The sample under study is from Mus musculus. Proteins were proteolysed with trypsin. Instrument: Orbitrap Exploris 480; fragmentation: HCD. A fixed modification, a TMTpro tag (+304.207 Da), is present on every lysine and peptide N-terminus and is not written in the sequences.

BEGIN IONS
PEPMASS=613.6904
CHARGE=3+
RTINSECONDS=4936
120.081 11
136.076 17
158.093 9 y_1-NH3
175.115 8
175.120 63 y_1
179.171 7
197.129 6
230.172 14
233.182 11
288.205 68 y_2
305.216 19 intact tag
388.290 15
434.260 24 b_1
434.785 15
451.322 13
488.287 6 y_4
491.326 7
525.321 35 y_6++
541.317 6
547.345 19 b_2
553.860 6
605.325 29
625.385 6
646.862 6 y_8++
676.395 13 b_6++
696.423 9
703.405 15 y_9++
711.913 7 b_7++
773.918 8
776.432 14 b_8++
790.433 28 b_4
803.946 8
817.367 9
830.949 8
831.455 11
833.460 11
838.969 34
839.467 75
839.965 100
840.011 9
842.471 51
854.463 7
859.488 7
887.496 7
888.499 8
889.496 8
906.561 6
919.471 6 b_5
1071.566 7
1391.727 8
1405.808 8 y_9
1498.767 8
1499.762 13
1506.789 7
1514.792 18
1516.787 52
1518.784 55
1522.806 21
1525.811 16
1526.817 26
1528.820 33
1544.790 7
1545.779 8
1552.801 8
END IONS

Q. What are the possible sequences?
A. ELQDEKAELR - very strong, 99%

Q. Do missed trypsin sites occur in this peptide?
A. Yes: after K6 (1 in all).